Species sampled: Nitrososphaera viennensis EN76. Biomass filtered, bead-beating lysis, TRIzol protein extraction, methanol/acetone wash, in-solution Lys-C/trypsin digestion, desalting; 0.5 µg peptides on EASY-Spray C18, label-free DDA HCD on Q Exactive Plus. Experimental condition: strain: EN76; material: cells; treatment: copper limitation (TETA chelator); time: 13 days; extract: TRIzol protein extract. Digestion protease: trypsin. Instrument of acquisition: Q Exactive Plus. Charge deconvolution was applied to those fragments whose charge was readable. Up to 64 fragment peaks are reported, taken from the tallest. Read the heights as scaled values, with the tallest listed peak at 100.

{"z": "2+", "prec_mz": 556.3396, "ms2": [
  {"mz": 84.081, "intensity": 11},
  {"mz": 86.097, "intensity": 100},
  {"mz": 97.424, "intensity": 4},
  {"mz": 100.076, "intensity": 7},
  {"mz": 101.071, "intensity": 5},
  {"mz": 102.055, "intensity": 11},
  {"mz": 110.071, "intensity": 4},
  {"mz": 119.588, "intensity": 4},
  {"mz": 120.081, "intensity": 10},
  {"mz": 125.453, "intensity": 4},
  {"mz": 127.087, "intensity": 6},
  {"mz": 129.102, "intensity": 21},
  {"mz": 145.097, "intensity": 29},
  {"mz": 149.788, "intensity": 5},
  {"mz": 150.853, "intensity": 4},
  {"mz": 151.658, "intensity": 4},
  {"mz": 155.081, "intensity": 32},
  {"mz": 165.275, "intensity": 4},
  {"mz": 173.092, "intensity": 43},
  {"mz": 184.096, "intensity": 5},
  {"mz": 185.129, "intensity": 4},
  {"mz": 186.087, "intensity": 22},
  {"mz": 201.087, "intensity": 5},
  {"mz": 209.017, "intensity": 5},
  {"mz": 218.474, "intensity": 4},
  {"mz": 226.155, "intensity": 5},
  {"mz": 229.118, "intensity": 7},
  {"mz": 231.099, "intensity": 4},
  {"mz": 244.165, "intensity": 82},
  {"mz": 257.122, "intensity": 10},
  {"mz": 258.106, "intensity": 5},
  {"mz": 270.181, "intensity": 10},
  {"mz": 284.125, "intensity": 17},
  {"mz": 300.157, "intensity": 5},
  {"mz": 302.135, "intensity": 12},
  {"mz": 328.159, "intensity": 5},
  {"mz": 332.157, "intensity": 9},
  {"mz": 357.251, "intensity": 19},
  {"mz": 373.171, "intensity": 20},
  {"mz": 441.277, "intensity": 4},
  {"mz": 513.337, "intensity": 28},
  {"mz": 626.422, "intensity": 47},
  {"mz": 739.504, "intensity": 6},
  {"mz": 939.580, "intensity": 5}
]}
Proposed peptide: ATEAIIGVLPK (prob. 0.99)
Modifications: none
Formula: C51H90N12O15
Mass error: -0.2 ppm
Matched intensity: 78%
Protein match: Threonine synthase (thrC2, A0A060HT42)
Taxon: Nitrososphaera viennensis
Measured neutral mass: 1110.665 Da
Residues whose order the peaks leave open: A1-T2, G7-V8, P10-K11
Matched peaks: Imm-K-NH3 84.081, Imm-L/I 86.097, Imm-E 102.055, y(1)-H2O 129.102, a(2) 145.097, b(2)-H2O 155.081, b(2) 173.092, internal AI 185.129, internal EA 201.087, y(2)-H2O 226.155, internal TE 231.099, y(2) 244.165, internal IGV 270.181, b(3)-H2O 284.125, b(3) 302.135, y(3) 357.251, b(4) 373.171, y(5) 513.337, y(6) 626.422, y(7) 739.504, y(9) 939.580